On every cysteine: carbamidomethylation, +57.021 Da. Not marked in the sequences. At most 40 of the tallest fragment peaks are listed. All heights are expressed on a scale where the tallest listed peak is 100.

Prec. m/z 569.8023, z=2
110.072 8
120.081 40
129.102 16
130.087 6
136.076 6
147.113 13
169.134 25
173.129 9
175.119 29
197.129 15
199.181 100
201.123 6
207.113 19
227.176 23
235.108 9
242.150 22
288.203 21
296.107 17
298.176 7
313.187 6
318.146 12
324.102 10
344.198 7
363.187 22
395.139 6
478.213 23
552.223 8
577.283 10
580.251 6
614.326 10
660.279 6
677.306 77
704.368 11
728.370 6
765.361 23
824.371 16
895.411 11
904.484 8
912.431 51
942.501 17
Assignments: 147.113 = y1 +K, 363.187 = y3 +SE, 478.213 = y4 +D, 577.283 = y5 +V, 765.361 = y7 +ST, 912.431 = y8 +F, 227.176 = b2 +II, 129.102 = y1-H2O, 130.087 = y1-NH3, 895.411 = y8-NH3, 199.181 = a2, 173.129 = TV-CO internal, 201.123 = TV internal, 207.113 = FS-CO internal, 235.108 = FS internal, 120.081 = Imm-F
Rank 1: IIFSTVDSEK
Conf.: 99%
Other possibilities: none
PTMs: none
Formula: C51H83N11O18
Intensity explained: 52%
Bond coverage: 6 of 9
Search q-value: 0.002
Observed mass: 1137.590 Da
Residues whose order the peaks leave open: S4-T5, S8-E9

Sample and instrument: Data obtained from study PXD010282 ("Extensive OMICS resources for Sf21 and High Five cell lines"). The study's record names Spodoptera frugiperda and Trichoplusia ni. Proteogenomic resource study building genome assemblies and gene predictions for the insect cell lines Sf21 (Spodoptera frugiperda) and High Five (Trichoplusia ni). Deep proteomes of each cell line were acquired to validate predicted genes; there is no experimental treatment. Conditions of this sample: strain: Sf21; material: cells; extract: tryptic peptides, high pH reversed-phase prefractionated; method: MaxQuant Andromeda peak list, HCD FTMS. Digested with trypsin. Where isotope peaks gave a fragment's charge, it was converted to its singly charged m/z.